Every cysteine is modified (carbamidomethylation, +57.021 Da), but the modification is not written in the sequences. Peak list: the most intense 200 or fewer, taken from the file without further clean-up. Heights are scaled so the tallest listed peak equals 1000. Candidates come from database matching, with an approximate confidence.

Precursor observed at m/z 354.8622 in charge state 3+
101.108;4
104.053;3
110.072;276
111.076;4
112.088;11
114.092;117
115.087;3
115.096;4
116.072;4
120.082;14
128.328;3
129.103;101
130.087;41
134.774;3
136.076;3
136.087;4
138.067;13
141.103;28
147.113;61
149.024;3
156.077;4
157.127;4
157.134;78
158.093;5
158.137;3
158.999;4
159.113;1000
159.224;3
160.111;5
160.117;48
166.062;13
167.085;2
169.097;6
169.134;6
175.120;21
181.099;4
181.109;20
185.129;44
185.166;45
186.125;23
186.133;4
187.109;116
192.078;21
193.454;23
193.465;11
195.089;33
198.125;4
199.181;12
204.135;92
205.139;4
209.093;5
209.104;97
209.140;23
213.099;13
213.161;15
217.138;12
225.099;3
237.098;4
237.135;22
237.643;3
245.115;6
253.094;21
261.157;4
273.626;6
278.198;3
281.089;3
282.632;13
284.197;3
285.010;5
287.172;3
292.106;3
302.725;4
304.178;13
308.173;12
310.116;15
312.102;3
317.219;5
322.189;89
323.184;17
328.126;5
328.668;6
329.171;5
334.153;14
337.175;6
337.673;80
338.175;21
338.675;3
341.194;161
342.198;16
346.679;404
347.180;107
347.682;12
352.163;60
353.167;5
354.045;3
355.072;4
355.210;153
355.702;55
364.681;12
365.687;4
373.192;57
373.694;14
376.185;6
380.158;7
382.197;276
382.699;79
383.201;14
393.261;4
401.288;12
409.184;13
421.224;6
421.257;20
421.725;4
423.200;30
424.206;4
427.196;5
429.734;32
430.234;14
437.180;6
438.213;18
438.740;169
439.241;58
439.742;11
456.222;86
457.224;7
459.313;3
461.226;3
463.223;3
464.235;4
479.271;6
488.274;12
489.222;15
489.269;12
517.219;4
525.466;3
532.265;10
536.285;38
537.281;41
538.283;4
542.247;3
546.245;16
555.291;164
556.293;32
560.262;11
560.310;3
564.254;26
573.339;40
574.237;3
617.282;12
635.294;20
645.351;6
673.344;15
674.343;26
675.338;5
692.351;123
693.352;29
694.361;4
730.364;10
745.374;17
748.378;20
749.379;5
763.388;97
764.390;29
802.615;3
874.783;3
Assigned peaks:
- 101.108: immonium K
- 110.072: immonium H
- 111.076: immonium H iso1
- 129.103: y1-H2O
- 130.087: y1-NH3
- 147.113: y1
- 157.134: internal-IA-CO
- 158.137: internal-IA-CO iso1
- 159.113: a2
- 160.117: a2 iso1
- 169.097: b2-H2O
- 181.109: internal-AH-CO
- 185.129: internal-IA
- 185.166: internal-VI-CO
- 186.125: y2-H2O
- 186.133: internal-IA iso1
- 187.109: b2
- 195.089: internal-HG
- 204.135: y2
- 205.139: y2 iso1
- 209.104: internal-AH
- 209.140: internal-HV-CO
- 213.161: internal-VI
- 225.099: internal-DH-CO
- 237.135: internal-HV
- 253.094: internal-DH
- 284.197: internal-VIA
- 308.173: internal-AHV
- 310.116: internal-DHG
- 322.189: internal-IAH
- 323.184: y3-H2O
- 337.673: y6-H2O(2+)
- 338.175: y6-H2O(2+) iso1
- 338.675: y6-H2O(2+) iso2
- 341.194: y3
- 342.198: y3 iso1
- 346.679: y6(2+)
- 347.180: y6(2+) iso1
- 347.682: y6(2+) iso2
- 352.163: internal-HVD
- 353.167: internal-HVD iso1
- 373.192: y7-H2O(2+)
- 373.694: y7-H2O(2+) iso1
- 382.197: y7(2+)
- 382.699: y7(2+) iso1
- 383.201: y7(2+) iso2
- 409.184: internal-VDHG
- 421.224: b8-H2O(2+)
- 421.257: internal-VIAH
- 421.725: b8-H2O(2+) iso1
- 423.200: internal-AHVD
- 424.206: internal-AHVD iso1
- 429.734: y8-H2O(2+)
- 430.234: y8-H2O(2+) iso1
- 438.213: y4-H2O
- 438.740: y8(2+)
- 439.241: y8(2+) iso1
- 439.742: y8(2+) iso2
- 456.222: y4
- 457.224: y4 iso1
- 479.271: y9-H2O(2+)
- 488.274: y9(2+)
- 489.222: internal-HVDH
- 537.281: y5-H2O
- 538.283: y5-H2O iso1
- 555.291: y5
- 556.293: y5 iso1
- 674.343: y6-H2O
- 692.351: y6
- 693.352: y6 iso1
- 694.361: y6 iso2
- 745.374: y7-H2O
- 763.388: y7
- 764.390: y7 iso1
Match: SVIAHVDHGK
Estimated confidence: very high
Competing matches: n/a
Intensity explained: 82%; From protein: Elongation factor 2 (EEF2, P13639); Position in protein: 23-32; Order taken from the database: none

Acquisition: Sample source (organism): Homo sapiens. The sample: material: saliva; clinical group: healthy; fraction: 7. Fragmentation by HCD.